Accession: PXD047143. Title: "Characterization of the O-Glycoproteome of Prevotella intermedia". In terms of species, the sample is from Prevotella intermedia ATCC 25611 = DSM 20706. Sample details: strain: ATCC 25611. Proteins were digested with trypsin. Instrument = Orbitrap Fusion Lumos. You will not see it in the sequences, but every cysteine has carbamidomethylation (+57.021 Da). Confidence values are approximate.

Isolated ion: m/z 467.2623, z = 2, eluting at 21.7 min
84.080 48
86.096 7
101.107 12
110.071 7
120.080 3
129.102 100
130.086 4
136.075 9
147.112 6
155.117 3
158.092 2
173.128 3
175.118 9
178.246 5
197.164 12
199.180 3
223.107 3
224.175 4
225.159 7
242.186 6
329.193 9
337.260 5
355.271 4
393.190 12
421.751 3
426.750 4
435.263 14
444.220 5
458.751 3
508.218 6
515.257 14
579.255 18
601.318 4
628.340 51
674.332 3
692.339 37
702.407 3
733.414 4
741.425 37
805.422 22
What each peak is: {"y1 +R": 175.118, "y3 +AM[Oxidation]": 393.190, "y4 +D": 508.218, "y5 +A": 579.255, "y6 +L": 692.339, "y7 +L": 805.422, "b2 +KL": 242.186, "b3 +L": 355.271, "y1-NH3": 158.092, "y3-CH4SO": 329.193, "y4-CH4SO": 444.220, "y5-CH4SO": 515.257, "y6-CH4SO": 628.340, "y6-H2O": 674.332, "y7-CH4SO": 741.425, "b2-H2O": 224.175, "b2-NH3": 225.159, "b3-H2O": 337.260, "a1": 101.107, "parent-CH4SO^2+": 435.263, "parent-NH3^2+": 458.751, "K-NH3 immonium": 84.080, "L/I immonium": 86.096}
Candidate: KLLADAM[Oxidation]R (99%)
Chemical formula: C39H72N12O12S; Calculated monoisotopic mass: 932.5113 Da; Share of listed intensity explained: 66%; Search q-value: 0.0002; Neutral mass: 932.510 Da; Specificity: one end was not made by the enzyme; Order not shown by the fragments: A6-M7